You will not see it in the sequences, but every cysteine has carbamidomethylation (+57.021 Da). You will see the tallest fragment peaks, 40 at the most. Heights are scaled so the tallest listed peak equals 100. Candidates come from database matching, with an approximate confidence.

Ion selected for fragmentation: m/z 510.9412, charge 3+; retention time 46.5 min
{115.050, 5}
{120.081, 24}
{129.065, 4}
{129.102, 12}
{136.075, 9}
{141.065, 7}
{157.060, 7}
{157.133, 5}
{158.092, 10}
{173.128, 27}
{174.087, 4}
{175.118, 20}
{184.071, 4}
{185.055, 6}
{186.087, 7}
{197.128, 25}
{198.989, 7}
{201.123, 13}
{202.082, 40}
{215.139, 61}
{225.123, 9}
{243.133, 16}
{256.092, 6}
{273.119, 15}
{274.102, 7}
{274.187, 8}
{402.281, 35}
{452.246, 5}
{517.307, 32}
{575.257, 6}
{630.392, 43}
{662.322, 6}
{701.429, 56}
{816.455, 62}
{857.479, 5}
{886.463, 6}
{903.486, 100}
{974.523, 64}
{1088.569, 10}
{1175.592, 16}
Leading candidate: ELISNASDALDKVR - 0.99
Monoisotopic mass: 1529.8049 Da; Matched intensity: 84%; Bond coverage: 12 of 13; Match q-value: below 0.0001; Measured neutral mass: 1529.802 Da
Peak annotations:
mz,ion
158.092,y1-NH3
173.128,IS-CO internal
174.087,SN-CO internal
175.118,y1
184.071,SN-H2O internal
186.087,NA internal
201.123,IS internal
202.082,SN internal
215.139,a2
225.123,b2-H2O
243.133,b2
256.092,ASD-H2O internal
273.119,SNA internal
274.102,ASD internal
274.187,y2
402.281,y3
452.246,y8++
517.307,y4
630.392,y5
701.429,y6
816.455,y7
886.463,y8-NH3
903.486,y8
974.523,y9
1088.569,y10
1175.592,y11

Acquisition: Origin (species): Schistosoma mansoni. Dissected worm fragments were sonicated, denatured with RapiGest, reduced, alkylated and trypsin-digested; 700 ng of peptides per run were separated over a 90 min gradient on a Q Exactive HF in positive mode with Top16 DDA. The sample: material: esophageal fragment of adult worm; time: adult, 45 days after mouse infection. The digesting enzyme was trypsin. Recorded on Q Exactive HF.